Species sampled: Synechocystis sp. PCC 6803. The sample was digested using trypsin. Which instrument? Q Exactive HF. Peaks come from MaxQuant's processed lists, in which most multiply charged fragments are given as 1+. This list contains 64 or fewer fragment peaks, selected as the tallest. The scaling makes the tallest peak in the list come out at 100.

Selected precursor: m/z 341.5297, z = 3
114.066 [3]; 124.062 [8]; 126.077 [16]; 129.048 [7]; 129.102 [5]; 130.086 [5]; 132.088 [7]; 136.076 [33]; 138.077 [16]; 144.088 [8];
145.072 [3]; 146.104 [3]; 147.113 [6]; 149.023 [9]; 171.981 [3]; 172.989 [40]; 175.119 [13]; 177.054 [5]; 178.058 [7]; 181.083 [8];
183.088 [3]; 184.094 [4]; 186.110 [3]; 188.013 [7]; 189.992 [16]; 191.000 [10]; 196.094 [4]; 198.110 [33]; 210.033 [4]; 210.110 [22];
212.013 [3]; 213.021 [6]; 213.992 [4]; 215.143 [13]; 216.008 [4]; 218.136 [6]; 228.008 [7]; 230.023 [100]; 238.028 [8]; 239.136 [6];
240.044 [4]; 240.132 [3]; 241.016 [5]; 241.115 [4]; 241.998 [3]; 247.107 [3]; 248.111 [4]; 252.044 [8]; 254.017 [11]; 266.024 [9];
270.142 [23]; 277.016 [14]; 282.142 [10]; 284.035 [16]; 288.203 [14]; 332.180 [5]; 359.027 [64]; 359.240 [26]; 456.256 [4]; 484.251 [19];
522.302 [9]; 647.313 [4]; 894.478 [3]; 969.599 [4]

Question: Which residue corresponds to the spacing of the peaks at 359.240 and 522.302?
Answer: A residue mass of 163.063, that of tyrosine (Y), matches the observed gap of 163.062.

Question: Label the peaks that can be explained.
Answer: 136.076 Imm-Y, 175.119 y1, 288.203 y2, 359.240 y3, 484.251 b4-NH3, 522.302 y4, 647.313 b5-NH3, 894.478 y7

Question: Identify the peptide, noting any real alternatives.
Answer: KRSEYAIR
Confidence in the match: 99%

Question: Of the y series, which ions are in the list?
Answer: y1, y2, y3, y4 and y7.